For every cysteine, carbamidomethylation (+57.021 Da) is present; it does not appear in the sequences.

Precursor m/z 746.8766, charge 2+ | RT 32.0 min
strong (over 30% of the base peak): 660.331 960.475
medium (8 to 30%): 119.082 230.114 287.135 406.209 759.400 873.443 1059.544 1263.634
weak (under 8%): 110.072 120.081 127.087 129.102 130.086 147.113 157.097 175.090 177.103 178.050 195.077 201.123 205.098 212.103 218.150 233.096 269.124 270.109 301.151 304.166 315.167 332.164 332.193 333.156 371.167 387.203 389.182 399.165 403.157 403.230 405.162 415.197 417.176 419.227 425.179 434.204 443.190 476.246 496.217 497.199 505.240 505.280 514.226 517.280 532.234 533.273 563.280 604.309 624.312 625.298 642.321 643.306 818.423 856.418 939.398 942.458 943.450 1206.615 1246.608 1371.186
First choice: TQGFVSNVPSGSNAK
Est. probability: 99%
Calculated monoisotopic mass: 1491.7318 Da | Matched intensity: 82% | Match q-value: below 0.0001 | Order taken from the database: T1-Q2
Peak assignments: 120.08 = imm. F, 129.10 = y1-18, 130.09 = y1-17, 147.11 = y1, 177.10 = internal-GF-28, 201.12 = y2-17, 205.10 = internal-GF, 212.10 = b2-18, 218.15 = y2, 230.11 = b2, 269.12 = b3-18, 270.11 = b3-17, 287.14 = b3, 301.15 = internal-VSN, 304.17 = internal-GFV, 315.17 = y3-17, 332.19 = y3, 333.16 = internal-QGF, 406.21 = a4, 417.18 = b4-17, 419.23 = y4, 434.20 = b4, 443.19 = internal-PSGSN, 476.25 = y5, 505.28 = a5, 514.23 = internal-PSGSNA, 533.27 = b5, 563.28 = y6, 642.32 = y7-18, 643.31 = y7-17, 660.33 = y7, 759.40 = y8, 856.42 = y9-17, 873.44 = y9, 942.46 = y10-18, 943.45 = y10-17, 960.48 = y10, 1059.54 = y11, 1206.62 = y12, 1246.61 = y13-17, 1263.63 = y13

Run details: The sample derives from Schistosoma mansoni. Recorded for this sample: material: esophageal fragment; time: adult, 45 days after mouse infection. Proteins were subjected to digestion with trypsin.